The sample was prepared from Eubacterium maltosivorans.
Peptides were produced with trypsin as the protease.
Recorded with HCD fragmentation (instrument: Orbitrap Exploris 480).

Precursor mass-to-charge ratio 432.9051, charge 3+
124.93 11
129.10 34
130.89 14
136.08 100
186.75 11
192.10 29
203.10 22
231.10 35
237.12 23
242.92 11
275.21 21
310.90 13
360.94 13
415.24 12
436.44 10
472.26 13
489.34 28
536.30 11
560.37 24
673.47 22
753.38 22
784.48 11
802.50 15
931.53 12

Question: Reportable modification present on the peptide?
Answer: None.

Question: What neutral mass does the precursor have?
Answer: 1295.693 Da. Working: subtract the proton mass 1.00728 from the m/z, then multiply by 3.

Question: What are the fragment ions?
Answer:
129.10,y1-H2O
136.08,imm. Y
203.10,internal-TT
231.10,internal-TE
237.12,a2
275.21,y2
489.34,y4
560.37,y5
673.47,y6
784.48,y7-H2O
802.50,y7
931.53,y8

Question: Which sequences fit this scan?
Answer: YTTEEIATIKK - confident

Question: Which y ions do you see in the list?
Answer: y2, y4, y5, y6, y7 and y8.

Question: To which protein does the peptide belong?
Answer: 4Fe-4S dicluster domain-containing protein (CPZ25_006590, A0A4P9C6H4), residues 794 to 804.

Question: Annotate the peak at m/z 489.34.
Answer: The peak at m/z 489.34 is the ion y4, which here means the last 4 residues (TIKK), charge 1+.